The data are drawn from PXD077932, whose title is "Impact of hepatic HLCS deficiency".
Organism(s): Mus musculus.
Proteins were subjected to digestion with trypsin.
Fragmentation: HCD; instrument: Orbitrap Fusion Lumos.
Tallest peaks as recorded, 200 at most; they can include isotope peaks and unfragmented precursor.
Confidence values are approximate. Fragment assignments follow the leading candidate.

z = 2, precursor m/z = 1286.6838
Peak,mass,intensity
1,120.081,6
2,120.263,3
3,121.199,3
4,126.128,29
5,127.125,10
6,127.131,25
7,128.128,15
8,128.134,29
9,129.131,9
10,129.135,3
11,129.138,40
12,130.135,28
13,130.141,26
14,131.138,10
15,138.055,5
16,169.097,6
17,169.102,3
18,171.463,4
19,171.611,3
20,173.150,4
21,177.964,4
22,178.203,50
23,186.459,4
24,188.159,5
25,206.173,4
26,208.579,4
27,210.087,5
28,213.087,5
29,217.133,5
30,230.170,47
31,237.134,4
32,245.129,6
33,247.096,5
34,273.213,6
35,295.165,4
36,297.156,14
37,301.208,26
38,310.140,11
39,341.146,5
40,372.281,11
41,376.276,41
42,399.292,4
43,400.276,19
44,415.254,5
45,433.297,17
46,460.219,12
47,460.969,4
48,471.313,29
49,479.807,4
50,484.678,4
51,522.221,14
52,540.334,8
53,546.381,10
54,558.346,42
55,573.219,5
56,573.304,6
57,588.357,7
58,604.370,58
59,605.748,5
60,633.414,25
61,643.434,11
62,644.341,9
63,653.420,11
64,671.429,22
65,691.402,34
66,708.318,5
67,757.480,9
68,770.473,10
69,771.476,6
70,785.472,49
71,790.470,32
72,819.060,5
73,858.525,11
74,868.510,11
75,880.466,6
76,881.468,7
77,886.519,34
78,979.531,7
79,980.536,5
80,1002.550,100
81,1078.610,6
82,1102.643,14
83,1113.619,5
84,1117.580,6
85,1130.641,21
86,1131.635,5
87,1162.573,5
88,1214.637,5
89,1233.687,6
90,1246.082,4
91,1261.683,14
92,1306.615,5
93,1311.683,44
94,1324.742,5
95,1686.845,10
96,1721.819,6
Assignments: y1 (376.276), y3 (604.370), y4 (691.402), y5 (790.470), y7 (1002.550), y8 (1117.580), y9 (1214.637), y10 (1311.683), y13 (1686.845), b1 (301.208), b2 (400.276), b3 (471.313), b4 (558.346), b5 (671.429), b6 (785.472), b7 (886.519), b9 (1130.641), b10 (1261.683), b4-H2O (540.334), b5-H2O (653.420), b7-H2O (868.510), b9-NH3 (1113.619), a1 (273.213), a2 (372.281), a5 (643.434), a6 (757.480), a7 (858.525), a9 (1102.643), a10 (1233.687), PD internal (213.087), PF-CO internal (217.133), PF internal (245.129), PPD internal (310.140), NTPF internal (460.219), PPDPD internal (522.221), imm(F) (120.081), cleaved tag (230.170), tag reporter (126.128), tag reporter (127.125), tag reporter (127.131), tag reporter (128.128), tag reporter (128.134), tag reporter (129.131), tag reporter (129.135), tag reporter (129.138), tag reporter (130.135), tag reporter (130.141), tag reporter (131.138), b9 isotope (1131.635)
What it could be:
  (+229.16)-AVASLNTPFMPPDPDVSPMK(+229.16): 99%
Mods: a TMT 6/10/11-plex tag on the N-terminus and a TMT 6/10/11-plex tag on K20
Mass error: +1.9 ppm
Explained intensity: 76%
Bond coverage: 16 of 19
Measured neutral mass: 2571.353 Da
Order not shown by the fragments: P8-F9, P14-D15, P18-M19